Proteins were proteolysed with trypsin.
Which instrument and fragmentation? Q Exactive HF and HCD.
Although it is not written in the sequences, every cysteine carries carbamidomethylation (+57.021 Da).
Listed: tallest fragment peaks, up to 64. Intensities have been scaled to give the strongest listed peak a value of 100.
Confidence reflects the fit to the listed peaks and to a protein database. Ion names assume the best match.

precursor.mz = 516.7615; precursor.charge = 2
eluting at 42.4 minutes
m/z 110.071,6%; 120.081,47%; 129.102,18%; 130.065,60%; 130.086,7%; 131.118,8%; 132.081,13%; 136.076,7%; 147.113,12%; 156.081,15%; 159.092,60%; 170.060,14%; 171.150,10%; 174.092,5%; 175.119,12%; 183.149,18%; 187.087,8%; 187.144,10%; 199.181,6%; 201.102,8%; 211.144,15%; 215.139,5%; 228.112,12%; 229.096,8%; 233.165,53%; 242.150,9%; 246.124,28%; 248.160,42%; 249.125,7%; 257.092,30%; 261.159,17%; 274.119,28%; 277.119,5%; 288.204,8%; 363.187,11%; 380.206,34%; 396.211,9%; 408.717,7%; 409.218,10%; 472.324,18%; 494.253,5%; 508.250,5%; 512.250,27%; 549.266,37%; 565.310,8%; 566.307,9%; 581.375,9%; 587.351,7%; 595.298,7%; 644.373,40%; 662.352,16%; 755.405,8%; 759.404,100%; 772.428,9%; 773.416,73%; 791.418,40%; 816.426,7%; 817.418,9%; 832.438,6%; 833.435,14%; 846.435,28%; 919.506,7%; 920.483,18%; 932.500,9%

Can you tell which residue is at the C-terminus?
Lysine, symbol K.

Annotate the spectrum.
759.404  y6
159.092  immonium W
248.160  y2
549.266  y4
380.206  y6++
246.124  a2
274.119  b2
846.435  y7
512.250  internal PIWD
129.102  y1-H2O
662.352  y5
147.113  y1
363.187  y3
130.086  y1-NH3
508.250  prec-NH3++

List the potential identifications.
WSPIWDTK
P(correct): 0.99
Other contenders: none close

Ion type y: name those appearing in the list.
y1, y2, y3, y4, y5, y6 and y7.

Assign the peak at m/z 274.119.
The ion b2 gives the peak at m/z 274.119; it corresponds to the first 2 residues (WS), charge 1+.

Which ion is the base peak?
At m/z 759.404 the ion is y6, which denotes the last 6 residues (PIWDTK), charge 1+.